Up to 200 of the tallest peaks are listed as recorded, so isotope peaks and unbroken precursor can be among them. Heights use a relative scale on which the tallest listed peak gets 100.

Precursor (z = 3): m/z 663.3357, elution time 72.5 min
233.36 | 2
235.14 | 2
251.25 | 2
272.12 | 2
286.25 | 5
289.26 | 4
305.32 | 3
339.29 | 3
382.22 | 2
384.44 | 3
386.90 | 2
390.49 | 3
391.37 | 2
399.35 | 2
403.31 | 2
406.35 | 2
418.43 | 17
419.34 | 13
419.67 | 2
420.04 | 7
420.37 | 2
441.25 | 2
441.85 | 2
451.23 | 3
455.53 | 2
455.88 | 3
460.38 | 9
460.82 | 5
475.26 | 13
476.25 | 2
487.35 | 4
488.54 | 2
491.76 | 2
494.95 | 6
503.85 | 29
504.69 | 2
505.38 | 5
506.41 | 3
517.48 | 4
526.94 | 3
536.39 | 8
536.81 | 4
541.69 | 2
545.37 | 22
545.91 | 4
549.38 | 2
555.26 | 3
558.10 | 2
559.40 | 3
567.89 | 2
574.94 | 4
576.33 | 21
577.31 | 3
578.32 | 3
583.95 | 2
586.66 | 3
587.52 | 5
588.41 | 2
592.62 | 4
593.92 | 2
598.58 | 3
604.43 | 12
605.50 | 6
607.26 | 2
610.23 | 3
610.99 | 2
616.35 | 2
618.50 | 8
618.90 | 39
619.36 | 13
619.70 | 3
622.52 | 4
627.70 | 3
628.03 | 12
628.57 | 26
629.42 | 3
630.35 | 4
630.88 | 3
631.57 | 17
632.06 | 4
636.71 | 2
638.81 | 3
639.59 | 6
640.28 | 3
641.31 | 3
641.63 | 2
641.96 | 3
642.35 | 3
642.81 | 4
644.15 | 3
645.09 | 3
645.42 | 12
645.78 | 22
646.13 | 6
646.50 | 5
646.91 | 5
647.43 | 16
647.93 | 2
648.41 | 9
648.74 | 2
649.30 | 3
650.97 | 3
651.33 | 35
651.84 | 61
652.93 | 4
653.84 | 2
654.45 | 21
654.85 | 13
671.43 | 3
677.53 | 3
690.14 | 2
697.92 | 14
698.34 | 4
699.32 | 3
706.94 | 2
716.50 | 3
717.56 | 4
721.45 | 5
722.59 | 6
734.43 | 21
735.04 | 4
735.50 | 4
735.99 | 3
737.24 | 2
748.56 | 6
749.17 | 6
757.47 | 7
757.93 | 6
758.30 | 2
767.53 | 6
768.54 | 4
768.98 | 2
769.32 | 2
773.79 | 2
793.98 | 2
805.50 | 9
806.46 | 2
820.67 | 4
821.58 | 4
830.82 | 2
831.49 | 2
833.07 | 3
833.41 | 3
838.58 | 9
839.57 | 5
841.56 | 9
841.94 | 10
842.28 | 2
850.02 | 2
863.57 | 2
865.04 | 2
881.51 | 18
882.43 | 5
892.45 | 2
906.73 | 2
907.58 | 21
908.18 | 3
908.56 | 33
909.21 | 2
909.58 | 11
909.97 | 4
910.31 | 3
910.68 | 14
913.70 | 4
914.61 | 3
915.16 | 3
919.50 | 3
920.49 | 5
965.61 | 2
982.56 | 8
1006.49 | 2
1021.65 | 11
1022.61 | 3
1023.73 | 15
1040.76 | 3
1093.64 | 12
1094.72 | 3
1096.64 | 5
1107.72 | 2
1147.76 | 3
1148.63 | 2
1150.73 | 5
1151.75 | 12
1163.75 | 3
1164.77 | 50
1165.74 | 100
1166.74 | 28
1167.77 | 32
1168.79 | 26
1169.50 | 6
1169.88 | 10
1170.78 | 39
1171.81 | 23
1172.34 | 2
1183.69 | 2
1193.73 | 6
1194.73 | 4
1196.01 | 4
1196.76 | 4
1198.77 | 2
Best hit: [TMTpro]-IC[Carbamidomethyl]VQNSTFSATWNR
P(correct): 0.99
Other possibilities: none found
Mods: a TMTpro tag on the N-terminus and carbamidomethylation on C2 | Chemical formula: C80[13C]7H135N23[15N]2O26S | Organism: Homo sapiens
Assigned peaks: b8-H2O 2+ = 618.90 | b7-H2O 2+ = 545.37 | y6 = 734.43 | b13 2+ = 907.58 | y4 = 576.33 | y7 = 881.51 | b1 = 418.43 | y5 = 647.43 | y3 = 475.26 | b8 2+ = 628.03 | b12-H2O 2+ = 841.56 | b4 = 805.50 | y8 = 982.56 | y7 iso1 = 882.43 | y2 = 289.26 | b3 = 677.53 | y4 iso1 = 577.31 | b5 = 919.50 | y3 iso1 = 476.25 | b4 iso1 = 806.46

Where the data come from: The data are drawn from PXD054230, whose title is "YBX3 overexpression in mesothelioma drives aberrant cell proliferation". Organism of origin: Homo sapiens. Sample details: material: cultured cells; extract: OOPS interface (RNA-bound proteins); mixed conditions: mesothelioma patient-derived cell lines 7T, 8T, 13T and healthy primary control cells. Digested with trypsin. Fragmentation: CID; instrument: Orbitrap Fusion Lumos. Fragment m/z values are accurate only to about 0.5.